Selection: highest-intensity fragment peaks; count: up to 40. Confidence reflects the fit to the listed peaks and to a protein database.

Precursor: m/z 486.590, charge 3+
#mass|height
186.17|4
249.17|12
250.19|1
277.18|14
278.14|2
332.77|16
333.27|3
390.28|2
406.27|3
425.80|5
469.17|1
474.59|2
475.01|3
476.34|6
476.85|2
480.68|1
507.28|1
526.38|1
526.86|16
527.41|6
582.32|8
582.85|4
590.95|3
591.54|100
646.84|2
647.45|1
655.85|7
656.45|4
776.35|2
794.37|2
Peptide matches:
1. FEETTADGRK(+304.21) (confidence 99%)
Mods: a TMTpro tag on K10; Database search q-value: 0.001; Source protein: Fatty acid-binding protein 5 (FABP5, Q01469); Organism: Homo sapiens; Precursor neutral mass: 1456.748 Da; Order not shown by the fragments: A6-D7, G8-K10
Peak annotations: 332.77: y3^2; 425.80: y5^2; 476.34: y6^2; 526.86: y7^2; 591.54: y8^2; 655.85: y9^2; 277.18: b2; 406.27: b3; 507.28: b4; 794.37: b7; 646.84: y9-H2O^2; 249.17: a2

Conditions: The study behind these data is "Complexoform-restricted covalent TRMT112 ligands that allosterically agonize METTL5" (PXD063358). Material from Homo sapiens was analysed. Conditions of this sample: strain: Ramos; material: cells; extract: streptavidin enrichment of probe-labelled proteins (protein-directed ABPP); method: TMT multiplex, MS3, Orbitrap; multiplexed conditions: DMSO or competitors FWG-1A, FWG-1B, FWG-2A, FWG-2B (50 µM, 3 h) followed by alkyne probes FWG-3A, FWG-3B, FWG-4A, FWG-4B (10 µM, 1 h); fraction: 02. Protein cleavage by trypsin. The technique used to fragment the peptides was CID. The fragment scans are low resolution (about ±0.5 m/z).